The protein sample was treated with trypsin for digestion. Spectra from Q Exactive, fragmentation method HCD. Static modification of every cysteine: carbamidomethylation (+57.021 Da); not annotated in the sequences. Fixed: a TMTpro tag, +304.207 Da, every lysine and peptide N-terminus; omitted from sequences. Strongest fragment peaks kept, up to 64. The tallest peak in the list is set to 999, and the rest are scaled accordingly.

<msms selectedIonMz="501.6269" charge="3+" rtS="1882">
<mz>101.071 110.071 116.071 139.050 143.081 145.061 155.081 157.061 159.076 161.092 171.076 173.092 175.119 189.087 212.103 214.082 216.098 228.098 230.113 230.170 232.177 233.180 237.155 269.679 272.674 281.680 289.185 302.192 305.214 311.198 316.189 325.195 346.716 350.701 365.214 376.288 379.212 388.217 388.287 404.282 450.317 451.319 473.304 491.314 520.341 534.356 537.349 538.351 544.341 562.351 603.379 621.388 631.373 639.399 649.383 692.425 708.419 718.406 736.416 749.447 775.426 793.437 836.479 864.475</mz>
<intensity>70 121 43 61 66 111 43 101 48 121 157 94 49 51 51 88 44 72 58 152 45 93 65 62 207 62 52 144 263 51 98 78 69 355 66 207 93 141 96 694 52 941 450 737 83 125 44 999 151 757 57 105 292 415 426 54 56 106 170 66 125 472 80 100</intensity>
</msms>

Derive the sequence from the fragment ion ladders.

The precursor appears at m/z 501.6269 with charge 3+; its neutral mass is 1501.859 Da.

y series read C-terminus first; origin at water plus a proton (19.018):
y1 451.319: +432.301 = K(+304.21)
y2 538.351: +87.032 = S
y3 639.399: +101.048 = T
From the last y ion to the intact peptide (MH+): 863.47 = a stretch of undetermined residues

For the b series, read from the N-terminus and start from a proton (1.007):
b1 404.282: +403.275 = V with the terminal +304.21
b2 491.314: +87.032 = S
b3 562.351: +71.037 = A
b4 649.383: +87.032 = S
b5 736.416: +87.033 = S
b6 793.437: +57.021 = G
b7 864.475: +71.038 = A
Remaining mass between the last b ion and MH+ - H2O: 620.38 = a stretch of undetermined residues

With a calculated mass of 1501.860 Da, VSASSGATSK is the matched peptide.

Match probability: 0.99
Peaks accounted for: 538.351 y2, 451.319 y1, 562.351 b3, 491.314 b2, 404.282 b1, 793.437 b6, 473.304 b2-H2O, 649.383 b4, 639.399 y3, 631.373 b4-H2O, 305.214 tag ion, 376.288 a1, 736.416 b5, 171.076 int. TS-H2O, 544.341 b3-H2O, 775.426 b6-H2O, 534.356 a3, 161.092 int. TS-CO, 145.061 int. SG, 718.406 b5-H2O, 621.388 y3-H2O, 864.475 b7, 173.092 int. AT, 520.341 y2-H2O, 836.479 y6-H2O, 346.716 y4-H2O²⁺, 749.447 y5-H2O, 269.679 y2²⁺, 230.113 int. GAT, 708.419 a5, 692.425 y4-H2O, 311.198 y3-H2O²⁺, 189.087 int. TS, 212.103 int. GAT-H2O, 159.076 int. SA, 216.098 int. SGA, 155.081 int. AT-H2O